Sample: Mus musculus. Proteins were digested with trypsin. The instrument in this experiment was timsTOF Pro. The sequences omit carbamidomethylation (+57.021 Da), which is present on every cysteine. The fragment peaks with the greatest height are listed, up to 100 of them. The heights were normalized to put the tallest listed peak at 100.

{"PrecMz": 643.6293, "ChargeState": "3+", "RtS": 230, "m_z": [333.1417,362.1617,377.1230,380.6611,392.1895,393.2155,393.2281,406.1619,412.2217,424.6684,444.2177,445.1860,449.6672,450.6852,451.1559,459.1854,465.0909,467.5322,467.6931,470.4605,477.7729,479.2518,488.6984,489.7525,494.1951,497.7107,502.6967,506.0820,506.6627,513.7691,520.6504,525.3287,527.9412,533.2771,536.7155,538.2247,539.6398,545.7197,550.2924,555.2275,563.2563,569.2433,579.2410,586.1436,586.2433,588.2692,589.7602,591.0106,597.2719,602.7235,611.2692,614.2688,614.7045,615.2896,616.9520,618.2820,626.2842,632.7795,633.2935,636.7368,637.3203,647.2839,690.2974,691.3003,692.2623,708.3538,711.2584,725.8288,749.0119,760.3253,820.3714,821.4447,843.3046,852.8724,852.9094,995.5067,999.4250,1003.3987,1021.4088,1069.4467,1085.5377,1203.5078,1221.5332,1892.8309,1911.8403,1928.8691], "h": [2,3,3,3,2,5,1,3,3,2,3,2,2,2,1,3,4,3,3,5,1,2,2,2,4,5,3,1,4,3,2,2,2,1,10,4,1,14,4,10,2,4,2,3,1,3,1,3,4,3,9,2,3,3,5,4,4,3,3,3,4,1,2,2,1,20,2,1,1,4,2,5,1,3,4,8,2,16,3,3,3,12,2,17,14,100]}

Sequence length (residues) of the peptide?
Its length is 20 residues.

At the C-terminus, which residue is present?
Lysine, K.

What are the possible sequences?
SHHSHSSSSSSLASASTSGK, probability 99%

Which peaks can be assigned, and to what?
333.1417 (STSG internal), 362.1617 (b3), 380.6611 (b7++), 467.6931 (b9++), 479.2518 (y5), 489.7525 (y11-NH3++), 545.7197 (b11-H2O++), 550.2924 (y6), 586.2433 (b5), 611.2692 (b12++), 637.3203 (y7), 690.2974 (b14++), 708.3538 (y8), 725.8288 (b15++), 760.3253 (b7), 821.4447 (y9), 852.9094 (y18++), 995.5067 (y11), 1003.3987 (b10-H2O), 1021.4088 (b10), 1203.5078 (b12-H2O), 1221.5332 (b12)